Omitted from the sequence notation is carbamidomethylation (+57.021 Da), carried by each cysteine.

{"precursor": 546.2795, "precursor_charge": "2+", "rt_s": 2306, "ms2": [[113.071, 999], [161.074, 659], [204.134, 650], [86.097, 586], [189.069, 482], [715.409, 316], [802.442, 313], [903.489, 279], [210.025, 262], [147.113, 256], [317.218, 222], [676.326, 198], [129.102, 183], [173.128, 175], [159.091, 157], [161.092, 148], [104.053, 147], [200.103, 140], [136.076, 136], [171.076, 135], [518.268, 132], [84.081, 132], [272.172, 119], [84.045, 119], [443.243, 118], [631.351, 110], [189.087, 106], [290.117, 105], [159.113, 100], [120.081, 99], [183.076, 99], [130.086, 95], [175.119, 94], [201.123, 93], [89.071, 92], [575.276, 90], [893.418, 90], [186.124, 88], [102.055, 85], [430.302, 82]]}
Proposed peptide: GMTSGNNLLGK, probability 0.99
Elemental formula: C44H78N14O16S | Theoretical neutral mass: 1090.5441 Da | Precursor mass error: +0.3 ppm | Protein match: Heat shock protein 70 (PLOB_00027169, A0ABN8NR40) | Organism: Porites lobata | Neutral mass: 1090.544 Da | Residues whose order the peaks leave open: G1-M2, G5-N7
Explained peaks: 84.081 [imm(K-NH3)]; 86.097 [imm(L/I)]; 104.053 [imm(M)]; 129.102 [y1-H2O]; 130.086 [y1-NH3]; 147.113 [y1]; 161.074 [a2]; 161.092 [internal TS-CO]; 171.076 [internal TS-H2O]; 186.124 [y2-H2O]; 189.069 [b2]; 189.087 [internal TS]; 204.134 [y2]; 290.117 [b3]; 317.218 [y3]; 430.302 [y4]; 443.243 [y9-H2O++]; 715.409 [y7]; 802.442 [y8]; 903.489 [y9]

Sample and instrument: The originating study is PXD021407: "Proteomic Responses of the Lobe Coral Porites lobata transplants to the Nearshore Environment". Species sampled: Porites lobata. Conditions of this sample: material: coral fragment; extract: host S9 post-mitochondrial protein fraction, tryptic digest. The sample was digested using trypsin. Run on Q Exactive, fragmented with HCD.